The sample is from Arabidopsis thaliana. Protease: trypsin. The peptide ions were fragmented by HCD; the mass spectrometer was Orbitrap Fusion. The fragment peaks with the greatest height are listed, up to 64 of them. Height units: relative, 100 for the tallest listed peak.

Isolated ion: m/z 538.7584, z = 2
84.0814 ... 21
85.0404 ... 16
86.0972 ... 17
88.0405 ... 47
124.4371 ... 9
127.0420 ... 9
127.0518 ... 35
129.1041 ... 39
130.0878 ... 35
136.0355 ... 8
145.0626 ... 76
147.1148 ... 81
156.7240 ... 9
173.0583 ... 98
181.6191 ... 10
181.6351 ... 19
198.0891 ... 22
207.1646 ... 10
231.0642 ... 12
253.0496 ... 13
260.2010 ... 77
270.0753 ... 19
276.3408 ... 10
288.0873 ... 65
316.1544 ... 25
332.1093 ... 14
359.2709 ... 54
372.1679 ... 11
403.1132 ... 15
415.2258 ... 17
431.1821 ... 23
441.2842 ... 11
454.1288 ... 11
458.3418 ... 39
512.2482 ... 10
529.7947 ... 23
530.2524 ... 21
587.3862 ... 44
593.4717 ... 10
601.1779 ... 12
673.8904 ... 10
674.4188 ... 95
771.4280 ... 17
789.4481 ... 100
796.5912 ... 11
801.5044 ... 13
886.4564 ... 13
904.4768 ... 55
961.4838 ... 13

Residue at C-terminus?
Lysine, K.

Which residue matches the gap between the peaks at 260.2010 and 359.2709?
Delta = 99.0699; match: valine (V) (residue mass 99.0684).

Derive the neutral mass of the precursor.
1075.502 Da, obtained as 2 × (m/z − 1.00728).

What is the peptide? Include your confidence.
DGDDSEVVLK
Assignment confidence: 0.99

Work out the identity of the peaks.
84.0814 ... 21 imm. K-NH3
85.0404 ... 16 ?
86.0972 ... 17 imm. L/I
88.0405 ... 47 a1+
124.4371 ... 9 ?
127.0420 ... 9 ?
127.0518 ... 35 ?
129.1041 ... 39 y1-H2O+
130.0878 ... 35 y1-NH3+
136.0355 ... 8 ?
145.0626 ... 76 a2+
147.1148 ... 81 y1+
156.7240 ... 9 ?
173.0583 ... 98 b2+
181.6191 ... 10 ?
181.6351 ... 19 ?
198.0891 ... 22 ?
207.1646 ... 10 ?
231.0642 ... 12 int DD
253.0496 ... 13 ?
260.2010 ... 77 y2+
270.0753 ... 19 b3-H2O+
276.3408 ... 10 ?
288.0873 ... 65 b3+
316.1544 ... 25 int SEV
332.1093 ... 14 ?
359.2709 ... 54 y3+
372.1679 ... 11 ?
403.1132 ... 15 b4+
415.2258 ... 17 int SEVV
431.1821 ... 23 int DSEV
441.2842 ... 11 ?
454.1288 ... 11 ?
458.3418 ... 39 y4+
512.2482 ... 10 ?
529.7947 ... 23 ?
530.2524 ... 21 precursor-NH3++
587.3862 ... 44 y5+
593.4717 ... 10 ?
601.1779 ... 12 b6-H2O+
673.8904 ... 10 ?
674.4188 ... 95 y6+
771.4280 ... 17 ?
789.4481 ... 100 y7+
796.5912 ... 11 ?
801.5044 ... 13 ?
886.4564 ... 13 ?
904.4768 ... 55 y8+
961.4838 ... 13 ?